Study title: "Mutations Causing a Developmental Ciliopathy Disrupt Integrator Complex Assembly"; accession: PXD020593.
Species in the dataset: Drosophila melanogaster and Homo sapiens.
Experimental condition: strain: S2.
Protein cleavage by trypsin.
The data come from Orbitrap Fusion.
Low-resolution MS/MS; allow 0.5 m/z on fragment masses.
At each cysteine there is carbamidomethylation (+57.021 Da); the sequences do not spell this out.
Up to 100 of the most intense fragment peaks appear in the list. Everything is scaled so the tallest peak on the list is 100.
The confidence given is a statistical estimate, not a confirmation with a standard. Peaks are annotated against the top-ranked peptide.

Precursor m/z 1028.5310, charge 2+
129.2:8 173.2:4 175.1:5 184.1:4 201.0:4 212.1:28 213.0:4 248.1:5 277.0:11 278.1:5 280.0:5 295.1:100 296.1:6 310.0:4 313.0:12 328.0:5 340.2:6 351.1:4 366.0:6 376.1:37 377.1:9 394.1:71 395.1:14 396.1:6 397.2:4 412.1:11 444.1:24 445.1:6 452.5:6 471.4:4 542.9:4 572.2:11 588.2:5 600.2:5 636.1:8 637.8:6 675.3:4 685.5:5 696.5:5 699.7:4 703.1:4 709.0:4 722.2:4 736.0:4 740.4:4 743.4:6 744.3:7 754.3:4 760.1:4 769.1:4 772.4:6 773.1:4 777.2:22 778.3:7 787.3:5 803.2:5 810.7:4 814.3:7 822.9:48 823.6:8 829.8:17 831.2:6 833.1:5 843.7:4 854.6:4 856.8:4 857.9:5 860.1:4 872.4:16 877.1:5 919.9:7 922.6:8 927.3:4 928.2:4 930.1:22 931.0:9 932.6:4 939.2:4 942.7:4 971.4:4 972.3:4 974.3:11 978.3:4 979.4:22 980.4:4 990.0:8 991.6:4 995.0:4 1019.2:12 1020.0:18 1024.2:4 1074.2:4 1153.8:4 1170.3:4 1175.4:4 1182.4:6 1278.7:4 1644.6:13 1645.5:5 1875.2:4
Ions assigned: 295.1 b3-H2O | 394.1 b4-H2O | 822.9 y15 2+ | 212.1 b2 | 444.1 y4 | 872.4 y16 2+ | 1644.6 y15 | 1019.2 prec-H2O 2+ | 313.0 b3 | 572.2 y5 | 412.1 b4 | 974.3 y9 | 744.3 y7 | 445.1 y4 M+1 | 1645.5 y15 M+1 | 971.4 y18 2+ | 722.2 b7-NH3 | 184.1 a2
Putative peptide: NPTVPETTNQTETAKPTVK
Reliability: 0.99
Chemical formula: C87H146N24O33; Calculated mass: 2055.0484 Da; Precursor mass error: -0.5 ppm; Explained intensity: 42%; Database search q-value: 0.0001; Protein: Double parked, isoform A (dup, Q7JVY2); Organism: Drosophila melanogaster